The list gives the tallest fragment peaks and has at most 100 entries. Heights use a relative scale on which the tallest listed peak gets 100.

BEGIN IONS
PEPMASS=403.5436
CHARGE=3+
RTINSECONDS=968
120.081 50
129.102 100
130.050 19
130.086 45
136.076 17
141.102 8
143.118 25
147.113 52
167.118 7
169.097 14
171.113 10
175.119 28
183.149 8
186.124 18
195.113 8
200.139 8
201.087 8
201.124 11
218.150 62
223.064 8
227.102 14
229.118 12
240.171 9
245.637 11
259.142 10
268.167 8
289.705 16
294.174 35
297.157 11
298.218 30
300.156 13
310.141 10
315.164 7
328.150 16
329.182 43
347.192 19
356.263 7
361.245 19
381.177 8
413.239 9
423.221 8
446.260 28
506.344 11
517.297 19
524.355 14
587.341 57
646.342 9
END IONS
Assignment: GKEFTEAVEAK, 99%
Mods: none
Calculated monoisotopic mass: 1207.6085 Da
Backbone bonds with an ion: 8 of 10
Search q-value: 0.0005
Observed mass: 1207.609 Da
Order not fixed by the main ion series: G1-K2, F4-T5
Marked peaks: immonium F 120.081 | y1-H2O 129.102 | y1-NH3 130.086 | int(AV-CO) 143.118 | y1 147.113 | b2-NH3 169.097 | int(AV) 171.113 | b2 186.124 | y2-H2O 200.139 | int(EA) 201.087 | y2-NH3 201.124 | y2 218.150 | int(VE) 229.118 | b3-H2O 297.157 | int(EAV) 300.156 | b3 315.164 | y3-H2O 329.182 | y3 347.192 | y4 446.260 | y5 517.297 | y6 646.342

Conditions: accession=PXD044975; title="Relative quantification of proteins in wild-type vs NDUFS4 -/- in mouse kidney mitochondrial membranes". This one is from Mus musculus. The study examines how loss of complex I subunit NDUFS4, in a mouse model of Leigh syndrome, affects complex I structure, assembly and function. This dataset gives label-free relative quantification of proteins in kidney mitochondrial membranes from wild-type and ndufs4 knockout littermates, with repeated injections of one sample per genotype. Recorded for this sample: material: kidney mitochondrial membranes; genotype: Ndufs4 knockout (-/-); health: Leigh syndrome model; time: age 4-5 weeks. Digestion: trypsin. MS/MS on Q Exactive HF, fragmentation by HCD.